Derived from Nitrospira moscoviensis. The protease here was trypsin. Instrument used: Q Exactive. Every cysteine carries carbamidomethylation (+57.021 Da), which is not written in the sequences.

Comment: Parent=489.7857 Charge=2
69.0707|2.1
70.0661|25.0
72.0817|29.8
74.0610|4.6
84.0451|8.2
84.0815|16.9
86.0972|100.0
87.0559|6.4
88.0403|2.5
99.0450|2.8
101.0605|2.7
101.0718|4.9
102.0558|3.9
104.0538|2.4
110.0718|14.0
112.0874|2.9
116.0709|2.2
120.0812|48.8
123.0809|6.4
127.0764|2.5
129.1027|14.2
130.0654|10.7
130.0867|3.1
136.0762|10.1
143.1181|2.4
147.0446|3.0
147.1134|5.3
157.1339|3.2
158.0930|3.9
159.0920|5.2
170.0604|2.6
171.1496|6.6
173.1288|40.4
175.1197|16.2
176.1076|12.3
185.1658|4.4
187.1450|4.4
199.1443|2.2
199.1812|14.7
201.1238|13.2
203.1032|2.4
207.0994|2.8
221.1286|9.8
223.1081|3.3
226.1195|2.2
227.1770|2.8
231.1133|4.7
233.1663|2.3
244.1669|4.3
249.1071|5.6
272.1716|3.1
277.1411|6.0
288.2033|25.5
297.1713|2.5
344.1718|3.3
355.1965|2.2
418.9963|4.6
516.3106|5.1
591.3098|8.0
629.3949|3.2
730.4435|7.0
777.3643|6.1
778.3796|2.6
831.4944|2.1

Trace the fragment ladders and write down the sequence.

Converting the precursor at m/z 489.7857 (2+) to neutral mass gives 977.557 Da.

With water plus a proton (19.018) as the starting point, the y ladder from the C-terminus reads:
y1 175.1197: +156.1019 = R
y2 288.2033: +113.0836 = L/I
y4 516.3106: +228.1073 = a gap that may be D + L/I, or E + V, or M + P (this step gives no order)
y5 629.3949: +113.0843 = L/I
y6 730.4435: +101.0486 = T
y7 831.4944: +101.0509 = T
Delta (MH+ - last y): 147.07 = F

From these steps alone: FTTL<gap 228.1073>LR. Read L as L or I.

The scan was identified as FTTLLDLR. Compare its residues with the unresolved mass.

The gap of 228.1073 is LD, calculated 228.111.
Calculated mass 977.555 Da; observed 977.557 Da.

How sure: near certain, 99%
Annotated peaks: 175.1197 [y1], 288.2033 [y2], 516.3106 [y4], 629.3949 [y5], 730.4435 [y6], 831.4944 [y7], 158.0930 [y1-NH3], 231.1133 [b2-H2O], 221.1286 [a2], 74.0610 [immonium T], 86.0972 [immonium L/I], 88.0403 [immonium D], 112.0874 [immonium R-NH3], 120.0812 [immonium F]